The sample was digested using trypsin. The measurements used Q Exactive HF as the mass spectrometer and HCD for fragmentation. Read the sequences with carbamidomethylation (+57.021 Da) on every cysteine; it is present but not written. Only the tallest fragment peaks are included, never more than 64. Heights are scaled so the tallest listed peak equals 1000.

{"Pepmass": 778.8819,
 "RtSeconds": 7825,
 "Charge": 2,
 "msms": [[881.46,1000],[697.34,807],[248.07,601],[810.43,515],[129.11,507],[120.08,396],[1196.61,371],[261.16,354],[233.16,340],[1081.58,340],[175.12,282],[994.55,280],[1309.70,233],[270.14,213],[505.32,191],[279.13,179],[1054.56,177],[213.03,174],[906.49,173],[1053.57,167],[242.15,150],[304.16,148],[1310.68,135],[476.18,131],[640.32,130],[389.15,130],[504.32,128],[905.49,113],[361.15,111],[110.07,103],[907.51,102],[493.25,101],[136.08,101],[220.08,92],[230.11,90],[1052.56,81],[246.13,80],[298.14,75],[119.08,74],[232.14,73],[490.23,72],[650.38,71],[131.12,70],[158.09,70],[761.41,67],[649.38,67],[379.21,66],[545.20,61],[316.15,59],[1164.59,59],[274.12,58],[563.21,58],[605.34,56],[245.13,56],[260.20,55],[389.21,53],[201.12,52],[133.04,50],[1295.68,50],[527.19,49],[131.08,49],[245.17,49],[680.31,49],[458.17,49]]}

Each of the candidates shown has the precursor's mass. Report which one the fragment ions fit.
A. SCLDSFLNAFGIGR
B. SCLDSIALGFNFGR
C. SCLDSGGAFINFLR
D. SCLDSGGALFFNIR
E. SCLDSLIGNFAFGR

SCLDSIALGFNFGR, option B. How many b and y ions match? 10 for A, 16 for B, 9 for C, 9 for D and 12 for E.

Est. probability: 99%
Matched peaks: 175.12 y1, 232.14 y2, 379.21 y3, 493.25 y4, 640.32 y5, 697.34 y6, 810.43 y7, 881.46 y8, 994.55 y9, 1081.58 y10, 1196.61 y11, 1309.70 y12, 248.07 b2, 361.15 b3, 476.18 b4, 563.21 b5, 158.09 y1-NH3, 680.31 y6-NH3, 458.17 b4-H2O, 545.20 b5-H2O, 220.08 a2, 201.12 int. SI, 242.15 int. ALG, 246.13 int. CL-CO, 274.12 int. CL, 389.15 int. CLD, 120.08 immonium F, 133.04 immonium C(cam)